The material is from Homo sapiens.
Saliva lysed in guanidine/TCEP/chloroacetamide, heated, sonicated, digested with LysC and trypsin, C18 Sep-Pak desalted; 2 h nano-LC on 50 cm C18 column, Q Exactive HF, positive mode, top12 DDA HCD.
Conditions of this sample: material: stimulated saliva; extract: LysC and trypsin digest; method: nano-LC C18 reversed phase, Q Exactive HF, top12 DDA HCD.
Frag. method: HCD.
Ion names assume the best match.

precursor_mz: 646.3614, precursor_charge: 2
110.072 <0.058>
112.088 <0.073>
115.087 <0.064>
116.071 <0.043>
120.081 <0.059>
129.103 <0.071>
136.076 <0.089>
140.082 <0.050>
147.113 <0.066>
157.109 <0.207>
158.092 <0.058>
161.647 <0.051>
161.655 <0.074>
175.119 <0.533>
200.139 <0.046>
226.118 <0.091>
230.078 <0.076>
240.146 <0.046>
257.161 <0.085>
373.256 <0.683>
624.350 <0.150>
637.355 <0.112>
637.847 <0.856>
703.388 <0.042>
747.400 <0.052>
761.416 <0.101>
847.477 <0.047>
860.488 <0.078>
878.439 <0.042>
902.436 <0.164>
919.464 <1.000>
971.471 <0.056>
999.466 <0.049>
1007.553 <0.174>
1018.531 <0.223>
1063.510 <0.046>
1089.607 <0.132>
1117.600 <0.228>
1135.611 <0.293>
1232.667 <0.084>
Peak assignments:
m/z 175.119: y1 +R
m/z 373.256: y3 +VV
m/z 761.416: y7
m/z 860.488: y8 +V
m/z 1007.553: y9 +F
m/z 1135.611: y10 +Q
m/z 703.388: b6
m/z 919.464: b8 +TD
m/z 1018.531: b9 +V
m/z 1117.600: b10 +V
m/z 157.109: y1-H2O
m/z 158.092: y1-NH3
m/z 257.161: y2-NH3
m/z 902.436: b8-NH3
m/z 1089.607: a10
m/z 637.355: parent-H2O++
m/z 637.847: parent-NH3++
m/z 112.088: imm. R-NH3
m/z 120.081: imm. F
Likeliest peptide: RQFVTATDVVR [confident]
PTMs: none
Calculated monoisotopic mass: 1290.7044 Da
Precursor error: +2.9 ppm
Matched intensity: 79%
Backbone bonds with an ion: 8 of 10
Order not fixed by the main ion series: T5-A6, T7-D8